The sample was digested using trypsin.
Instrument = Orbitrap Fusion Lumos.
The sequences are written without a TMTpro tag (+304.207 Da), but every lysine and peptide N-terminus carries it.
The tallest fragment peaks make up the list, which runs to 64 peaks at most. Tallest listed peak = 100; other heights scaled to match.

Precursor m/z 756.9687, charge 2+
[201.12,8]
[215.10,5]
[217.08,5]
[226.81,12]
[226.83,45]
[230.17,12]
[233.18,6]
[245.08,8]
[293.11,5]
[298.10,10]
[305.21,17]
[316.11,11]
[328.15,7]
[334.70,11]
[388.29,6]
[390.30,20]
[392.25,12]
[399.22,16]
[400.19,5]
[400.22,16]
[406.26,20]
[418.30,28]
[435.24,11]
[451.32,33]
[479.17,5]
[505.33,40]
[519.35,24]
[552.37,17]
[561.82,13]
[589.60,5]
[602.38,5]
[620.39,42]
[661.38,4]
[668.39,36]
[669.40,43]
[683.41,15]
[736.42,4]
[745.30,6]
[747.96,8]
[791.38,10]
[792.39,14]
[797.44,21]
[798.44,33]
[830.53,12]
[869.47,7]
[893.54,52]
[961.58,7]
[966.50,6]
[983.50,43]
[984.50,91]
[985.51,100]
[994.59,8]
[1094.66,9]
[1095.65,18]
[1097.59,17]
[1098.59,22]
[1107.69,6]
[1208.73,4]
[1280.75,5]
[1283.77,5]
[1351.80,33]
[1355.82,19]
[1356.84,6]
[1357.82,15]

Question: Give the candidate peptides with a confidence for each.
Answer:
  TLTPLMTK (99%)

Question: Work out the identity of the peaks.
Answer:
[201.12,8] unknown
[215.10,5] unknown
[217.08,5] unknown
[226.81,12] unknown
[226.83,45] unknown
[230.17,12] unknown
[233.18,6] unknown
[245.08,8] unknown
[293.11,5] unknown
[298.10,10] unknown
[305.21,17] whole tag
[316.11,11] unknown
[328.15,7] unknown
[334.70,11] unknown
[388.29,6] unknown
[390.30,20] unknown
[392.25,12] unknown
[399.22,16] unknown
[400.19,5] unknown
[400.22,16] unknown
[406.26,20] b1
[418.30,28] unknown
[435.24,11] unknown
[451.32,33] y1
[479.17,5] unknown
[505.33,40] unknown
[519.35,24] b2
[552.37,17] y2
[561.82,13] unknown
[589.60,5] unknown
[602.38,5] b3-H2O
[620.39,42] b3
[661.38,4] unknown
[668.39,36] unknown
[669.40,43] unknown
[683.41,15] y3
[736.42,4] unknown
[745.30,6] unknown
[747.96,8] precursor-H2O^2
[791.38,10] unknown
[792.39,14] unknown
[797.44,21] unknown
[798.44,33] unknown
[830.53,12] b5
[869.47,7] unknown
[893.54,52] y5
[961.58,7] b6
[966.50,6] unknown
[983.50,43] unknown
[984.50,91] unknown
[985.51,100] unknown
[994.59,8] y6
[1094.66,9] unknown
[1095.65,18] unknown
[1097.59,17] unknown
[1098.59,22] unknown
[1107.69,6] y7
[1208.73,4] unknown
[1280.75,5] unknown
[1283.77,5] unknown
[1351.80,33] unknown
[1355.82,19] unknown
[1356.84,6] unknown
[1357.82,15] unknown

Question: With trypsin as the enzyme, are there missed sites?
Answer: No site was missed.

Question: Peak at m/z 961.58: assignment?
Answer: m/z 961.58 is b6: the first 6 residues (TLTPLM), charge 1+.

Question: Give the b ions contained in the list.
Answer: b1, b2, b3, b5 and b6.

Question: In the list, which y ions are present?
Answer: y1, y2, y3, y5, y6 and y7.